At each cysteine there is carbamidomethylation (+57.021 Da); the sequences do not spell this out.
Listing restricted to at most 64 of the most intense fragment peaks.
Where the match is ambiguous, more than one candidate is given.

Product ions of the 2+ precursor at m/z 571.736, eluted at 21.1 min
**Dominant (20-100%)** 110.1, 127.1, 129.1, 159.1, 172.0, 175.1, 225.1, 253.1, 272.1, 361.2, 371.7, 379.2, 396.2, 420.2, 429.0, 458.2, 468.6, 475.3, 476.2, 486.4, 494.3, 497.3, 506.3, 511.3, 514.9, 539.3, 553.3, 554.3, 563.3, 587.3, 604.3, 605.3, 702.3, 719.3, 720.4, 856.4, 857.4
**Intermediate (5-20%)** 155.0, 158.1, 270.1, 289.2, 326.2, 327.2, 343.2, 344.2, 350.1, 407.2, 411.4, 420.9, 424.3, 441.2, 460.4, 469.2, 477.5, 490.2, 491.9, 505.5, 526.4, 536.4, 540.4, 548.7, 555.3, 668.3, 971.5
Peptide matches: {"GNDHDEWRN": "firm, 99%"}
Mods: none; Molecular formula: C46H63N17O18; Bond coverage: 6 of 8; From protein: Uncharacterized protein (Tb09.211.3630, Q38DE6); Protein positions: 263-271; Precursor neutral mass: 1141.457 Da; Residues the ladder does not order: G1-N2, R8-N9
Fragment matches: Imm-H (110.1) | b2-NH3 (155.0) | Imm-W (159.1) | b2 (172.0) | b3-NH3 (270.1) | y2-NH3 (272.1) | y2 (289.2) | b4-NH3 (407.2) | b4 (424.3) | y6++ (429.0) | y3-NH3 (458.2) | y3 (475.3) | y7++ (486.4) | b5 (539.3) | y4-NH3 (587.3) | y4 (604.3) | b6 (668.3) | y5 (719.3) | y5 M+1 (720.4) | y6 (856.4) | y7 (971.5)

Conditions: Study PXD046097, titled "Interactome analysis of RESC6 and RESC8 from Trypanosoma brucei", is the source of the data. The sample under study is from Trypanosoma brucei. Sample details: strain: procyclic form 29-13; material: mitochondrial extract; extract: streptavidin pulldown of biotinylated proteins; genotype: RESC8-TurboID, RESC14 RNAi. Proteolysis was carried out with trypsin. MS2 spectra: HCD, acquired on Orbitrap Fusion Lumos. MS2 resolution: low (0.5 m/z tolerance).